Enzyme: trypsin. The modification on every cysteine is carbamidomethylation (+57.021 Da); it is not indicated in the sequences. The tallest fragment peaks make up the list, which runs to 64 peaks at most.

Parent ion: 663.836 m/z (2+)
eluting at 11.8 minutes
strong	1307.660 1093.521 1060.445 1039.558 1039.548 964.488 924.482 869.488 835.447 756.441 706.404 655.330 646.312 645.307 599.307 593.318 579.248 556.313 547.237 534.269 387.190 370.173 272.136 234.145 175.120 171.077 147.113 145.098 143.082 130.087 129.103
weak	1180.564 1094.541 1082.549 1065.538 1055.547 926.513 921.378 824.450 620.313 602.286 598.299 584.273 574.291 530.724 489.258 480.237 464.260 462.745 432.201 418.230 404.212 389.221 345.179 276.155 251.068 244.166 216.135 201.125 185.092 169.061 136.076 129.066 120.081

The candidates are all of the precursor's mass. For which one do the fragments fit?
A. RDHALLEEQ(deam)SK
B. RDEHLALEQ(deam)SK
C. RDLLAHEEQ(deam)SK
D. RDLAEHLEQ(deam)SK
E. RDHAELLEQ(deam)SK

RDHALLEEQ(deam)SK, listed as A. b and y ion matches: 12 for A, 9 for B, 10 for C, 9 for D and 10 for E.

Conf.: very strong
What each peak is:
- 147.113: y1
- 234.145: y2
- 1055.547: y9
- 272.136: b2
- 480.237: b4
- 593.318: b5
- 706.404: b6
- 835.447: b7
- 418.230: b7(2+)
- 964.488: b8
- 1093.521: b9
- 1180.564: b10
- 129.103: y1-H2O
- 130.087: y1-NH3
- 216.135: y2-H2O
- 345.179: y3-H2O
- 1065.538: a9
- 655.330: precursor-NH3(2+)